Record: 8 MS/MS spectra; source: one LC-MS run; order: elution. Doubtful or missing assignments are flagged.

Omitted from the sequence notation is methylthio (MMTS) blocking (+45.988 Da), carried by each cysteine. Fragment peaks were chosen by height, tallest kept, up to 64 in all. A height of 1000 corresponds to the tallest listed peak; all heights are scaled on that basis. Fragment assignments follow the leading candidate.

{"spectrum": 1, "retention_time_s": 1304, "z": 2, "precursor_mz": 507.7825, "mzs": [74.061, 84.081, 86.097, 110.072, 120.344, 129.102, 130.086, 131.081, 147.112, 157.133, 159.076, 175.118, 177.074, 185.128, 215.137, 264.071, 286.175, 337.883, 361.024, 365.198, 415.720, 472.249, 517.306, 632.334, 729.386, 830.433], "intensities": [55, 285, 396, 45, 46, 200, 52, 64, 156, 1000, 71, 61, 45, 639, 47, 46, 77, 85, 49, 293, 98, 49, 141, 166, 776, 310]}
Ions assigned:
ion	m/z
imm(T)	74.061
imm(K-17)	84.081
imm(L/I)	86.097
y1-18	129.102
y1-17	130.086
y1	147.112
a2	157.133
b2	185.128
int. IT	215.137
b3	286.175
y5(2+)	365.198
y6(2+)	415.720
y3	517.306
y4	632.334
y5	729.386
y6	830.433
Sequences that fit:
1. AITPDK(gg)QK, probable
Formula: C43H75N13O15 | Explained intensity: 89% | Observed mass: 1013.550 Da

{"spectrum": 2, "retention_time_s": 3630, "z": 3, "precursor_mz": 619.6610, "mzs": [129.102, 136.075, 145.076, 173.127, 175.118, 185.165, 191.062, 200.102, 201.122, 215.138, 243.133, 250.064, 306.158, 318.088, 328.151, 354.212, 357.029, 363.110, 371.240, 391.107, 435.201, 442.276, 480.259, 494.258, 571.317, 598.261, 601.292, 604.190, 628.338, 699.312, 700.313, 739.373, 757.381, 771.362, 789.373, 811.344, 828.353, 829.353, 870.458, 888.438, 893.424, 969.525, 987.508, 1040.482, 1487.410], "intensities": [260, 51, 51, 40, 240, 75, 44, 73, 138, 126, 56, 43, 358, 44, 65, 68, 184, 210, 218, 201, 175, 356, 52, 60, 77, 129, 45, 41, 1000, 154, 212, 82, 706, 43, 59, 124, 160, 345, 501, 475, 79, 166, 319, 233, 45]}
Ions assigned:
ion	m/z
int. TV-28	173.127
y1	175.118
int. TV	201.122
int. IE-28	215.138
int. IE	243.133
y6-17(2+)	306.158
y3-17	354.212
y3	371.240
y4	442.276
b8(2+)	494.258
y5	571.317
b4	601.292
y6	628.338
y7-18	739.373
y7	757.381
b6-18	771.362
b6	789.373
y8	870.458
b7	888.438
y9	969.525
b8	987.508
Sequences that fit:
1. DK(gg)KDSTVVIEGEAPVR, possible
2. DKK(gg)DSTVVIEGEAPVR, possible
Observed mass: 1855.961 Da

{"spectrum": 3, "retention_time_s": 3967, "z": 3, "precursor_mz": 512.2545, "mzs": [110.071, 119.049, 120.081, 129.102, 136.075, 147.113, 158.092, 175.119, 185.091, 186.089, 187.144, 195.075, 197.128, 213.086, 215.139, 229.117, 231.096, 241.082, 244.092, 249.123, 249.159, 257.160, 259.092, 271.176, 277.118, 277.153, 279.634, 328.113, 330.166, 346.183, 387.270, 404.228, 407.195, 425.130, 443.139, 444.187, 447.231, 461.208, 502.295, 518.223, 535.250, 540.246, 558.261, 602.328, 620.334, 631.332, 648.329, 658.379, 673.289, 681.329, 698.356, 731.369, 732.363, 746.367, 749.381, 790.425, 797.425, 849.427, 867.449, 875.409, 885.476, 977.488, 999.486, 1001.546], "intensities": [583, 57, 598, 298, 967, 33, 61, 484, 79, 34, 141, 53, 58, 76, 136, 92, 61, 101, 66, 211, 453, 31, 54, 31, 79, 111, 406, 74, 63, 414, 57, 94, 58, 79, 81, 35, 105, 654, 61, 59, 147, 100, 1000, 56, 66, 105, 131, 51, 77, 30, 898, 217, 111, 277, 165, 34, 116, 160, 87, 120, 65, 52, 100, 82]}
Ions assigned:
ion	m/z
imm(Y)	136.075
y1-17	158.092
y1	175.119
int. DP-28	185.091
int. LT-28	187.144
int. LT-18	197.128
int. DP	213.086
int. LT	215.139
int. ID	229.117
int. DQ	244.092
y5(2+)	279.634
int. DPN(deam)	328.113
int. TID	330.166
y3	346.183
b3	407.195
y4-17	444.187
y4	461.208
b4-17	518.223
b4	535.250
y5	558.261
b5	648.329
y6	673.289
b6-18	731.369
b6	749.381
b8	977.488
Sequences that fit:
1. KYDQLTIDPN(deam)GNR, confident
Formula: C65H103N19O24 | Explained intensity: 50% | Observed mass: 1533.742 Da

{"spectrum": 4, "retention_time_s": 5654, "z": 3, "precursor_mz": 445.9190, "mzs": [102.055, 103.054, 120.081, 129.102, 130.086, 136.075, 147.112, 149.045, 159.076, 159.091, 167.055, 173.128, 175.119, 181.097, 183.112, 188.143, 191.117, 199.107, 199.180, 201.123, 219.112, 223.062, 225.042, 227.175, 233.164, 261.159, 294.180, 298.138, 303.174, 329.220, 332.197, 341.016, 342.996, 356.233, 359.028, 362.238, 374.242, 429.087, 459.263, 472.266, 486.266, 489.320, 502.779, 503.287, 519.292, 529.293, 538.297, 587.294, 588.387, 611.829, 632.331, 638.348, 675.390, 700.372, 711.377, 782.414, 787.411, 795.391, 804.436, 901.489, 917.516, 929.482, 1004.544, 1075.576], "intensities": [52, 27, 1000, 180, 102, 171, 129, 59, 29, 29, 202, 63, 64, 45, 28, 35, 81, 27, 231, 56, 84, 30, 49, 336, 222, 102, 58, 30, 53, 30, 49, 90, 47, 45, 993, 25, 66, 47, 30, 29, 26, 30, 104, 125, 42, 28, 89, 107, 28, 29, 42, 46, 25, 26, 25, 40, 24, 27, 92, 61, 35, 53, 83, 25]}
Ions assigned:
ion	m/z
imm(E)	102.055
imm(F)	120.081
y1-18	129.102
y1-17	130.086
y1	147.112
y3(2+)	183.112
a2	233.164
b2	261.159
y2	294.180
b3	332.197
y8(2+)	459.263
b9(2+)	486.266
y9(2+)	502.779
y5	519.292
y10-18(2+)	529.293
y10(2+)	538.297
y11(2+)	611.829
y6	675.390
y7-17	787.411
y7	804.436
y8	917.516
y9	1004.544
y10	1075.576
Sequences that fit:
1. LFASIERPGAFK, confident
Formula: C63H98N16O16 | Explained intensity: 41% | Observed mass: 1334.735 Da

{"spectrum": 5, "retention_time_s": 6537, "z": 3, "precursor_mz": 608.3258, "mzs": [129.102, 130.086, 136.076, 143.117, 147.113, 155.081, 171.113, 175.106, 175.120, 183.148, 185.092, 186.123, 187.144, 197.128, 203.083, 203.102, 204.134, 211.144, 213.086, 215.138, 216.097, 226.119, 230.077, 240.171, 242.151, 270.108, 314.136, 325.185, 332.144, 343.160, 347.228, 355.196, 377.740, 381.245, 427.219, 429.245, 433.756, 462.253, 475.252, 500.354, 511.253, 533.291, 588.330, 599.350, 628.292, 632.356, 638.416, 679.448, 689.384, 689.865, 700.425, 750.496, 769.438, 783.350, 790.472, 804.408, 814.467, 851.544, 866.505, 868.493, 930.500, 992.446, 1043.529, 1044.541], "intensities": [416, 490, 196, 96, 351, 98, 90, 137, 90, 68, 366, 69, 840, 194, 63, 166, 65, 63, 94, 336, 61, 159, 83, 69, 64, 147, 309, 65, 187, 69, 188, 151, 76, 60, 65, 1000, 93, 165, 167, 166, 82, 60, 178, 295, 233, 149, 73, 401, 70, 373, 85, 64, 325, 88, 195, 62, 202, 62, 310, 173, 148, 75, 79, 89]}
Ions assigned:
ion	m/z
y1-18	129.102
y1-17	130.086
a2	143.117
y1	147.113
b2	171.113
y2-18	186.123
y2	204.134
int. PGIG	325.185
int. IND	343.160
y4	429.245
y9(2+)	433.756
y6	599.350
b6	628.292
y9	866.505
Sequences that fit:
1. IGINDDISQPGIGIPQGK with an M+1 precursor, likely
2. IGINDDISQ(deam)PGIGIPQGK, unlikely
Observed mass: 1821.956 Da (M+1 peak)

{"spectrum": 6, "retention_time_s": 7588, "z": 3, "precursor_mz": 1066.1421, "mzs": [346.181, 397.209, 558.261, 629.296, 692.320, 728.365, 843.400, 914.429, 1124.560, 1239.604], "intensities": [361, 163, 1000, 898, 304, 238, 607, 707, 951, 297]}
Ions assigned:
ion	m/z
y4	346.181
int. DPLA	397.209
y6	558.261
y7	629.296
b6	692.320
y8	728.365
y9	843.400
y10	914.429
y12	1124.560
y13	1239.604
Sequences that fit:
1. YDGKEVTNEPEFEEGTMDPLADVAPDGGGR with an M+1 precursor, probable
Formula: C135H203N35O53S | Explained intensity: 100% | Observed mass: 3195.404 Da (M+1 peak)

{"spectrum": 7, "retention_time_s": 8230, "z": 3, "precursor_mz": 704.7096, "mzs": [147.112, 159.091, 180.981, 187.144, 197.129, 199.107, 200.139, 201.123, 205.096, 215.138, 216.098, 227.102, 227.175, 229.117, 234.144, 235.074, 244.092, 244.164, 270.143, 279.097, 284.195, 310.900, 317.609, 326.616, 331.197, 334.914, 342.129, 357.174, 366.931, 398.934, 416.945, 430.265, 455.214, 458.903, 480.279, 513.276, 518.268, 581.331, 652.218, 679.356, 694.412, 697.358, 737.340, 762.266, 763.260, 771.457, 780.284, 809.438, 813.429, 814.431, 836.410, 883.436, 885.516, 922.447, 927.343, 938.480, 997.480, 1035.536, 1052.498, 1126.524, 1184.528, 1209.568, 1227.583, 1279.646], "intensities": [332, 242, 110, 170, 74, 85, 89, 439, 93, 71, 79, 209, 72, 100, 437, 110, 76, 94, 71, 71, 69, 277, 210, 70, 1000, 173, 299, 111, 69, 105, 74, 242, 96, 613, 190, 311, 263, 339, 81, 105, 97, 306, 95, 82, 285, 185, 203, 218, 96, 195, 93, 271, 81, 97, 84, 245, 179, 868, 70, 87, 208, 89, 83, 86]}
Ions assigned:
ion	m/z
y1	147.112
imm(W)	159.091
y2	234.144
y3	331.197
int. INE	357.174
y4	430.265
b4	513.276
b6-18	679.356
b6	697.358
y7	771.457
b7	883.436
b8	997.480
b9	1126.524
b10-18	1209.568
b10	1227.583
Sequences that fit:
1. RINEPSWNETIEVLVPSK with an M+1 precursor, confident
Formula: C94H151N25O30 | Explained intensity: 33% | Observed mass: 2111.107 Da (M+1 peak)

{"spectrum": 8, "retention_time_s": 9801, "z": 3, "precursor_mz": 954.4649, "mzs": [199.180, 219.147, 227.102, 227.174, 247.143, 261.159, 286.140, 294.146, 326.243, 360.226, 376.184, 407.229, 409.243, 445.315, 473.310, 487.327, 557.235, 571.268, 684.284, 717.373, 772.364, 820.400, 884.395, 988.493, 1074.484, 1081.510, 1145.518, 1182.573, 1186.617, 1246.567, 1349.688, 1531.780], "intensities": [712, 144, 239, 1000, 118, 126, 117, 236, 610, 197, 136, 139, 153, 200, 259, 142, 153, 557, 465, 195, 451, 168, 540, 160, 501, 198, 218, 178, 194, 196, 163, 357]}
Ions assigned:
ion	m/z
a2	199.180
int. VF-28	219.147
int. EP	227.102
b2	227.174
int. VF	247.143
int. FL	261.159
int. PTS	286.140
y2	294.146
b3	326.243
int. LVF	360.226
int. FLD	376.184
y3	407.229
a4	445.315
b4	473.310
int. PTSGLD	571.268
y5	684.284
y7-64	820.400
y7	884.395
y8	1074.484
y9-64	1081.510
y9	1145.518
y10	1246.567
Sequences that fit:
1. LLVFLDEPTSGLDSQTAW(kyn)SICQLM(ox)K, possible
Observed mass: 2860.373 Da

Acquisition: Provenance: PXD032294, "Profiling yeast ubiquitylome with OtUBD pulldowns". Material from Saccharomyces cerevisiae was analysed. Recorded for this sample: material: whole cell lysate, affinity pulldown eluate; medium: YPD; time: mid-exponential phase. Enzyme: trypsin. The instrument was Q Exactive.